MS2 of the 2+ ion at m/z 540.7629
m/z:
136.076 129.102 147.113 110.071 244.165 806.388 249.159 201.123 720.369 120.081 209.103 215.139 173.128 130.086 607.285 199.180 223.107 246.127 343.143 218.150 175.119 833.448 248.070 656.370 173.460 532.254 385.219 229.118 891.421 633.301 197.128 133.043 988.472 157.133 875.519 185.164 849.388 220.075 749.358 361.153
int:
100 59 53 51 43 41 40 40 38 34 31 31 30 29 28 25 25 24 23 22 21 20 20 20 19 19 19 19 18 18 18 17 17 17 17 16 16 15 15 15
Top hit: C(+57.02)SIIEVM(+15.99)GR
Estimated probability: 99%
Formula: C43H77N13O15S2
Backbone bonds with an ion: 5 of 8
Precursor neutral mass: 1079.511 Da
Matched peaks: y1 = 175.119 | y5 = 607.285 | y6 = 720.369 | y7 = 833.448 | b2 = 248.070 | b3 = 361.153 | b7 = 849.388 | y6-CH4SO = 656.370 | b3-H2O = 343.143 | a1 = 133.043 | a2 = 220.075 | prec-NH3++ = 532.254

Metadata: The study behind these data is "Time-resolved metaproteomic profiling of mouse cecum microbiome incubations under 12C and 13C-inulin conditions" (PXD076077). The protease here was trypsin. How were the spectra acquired? On Orbitrap Fusion, using HCD.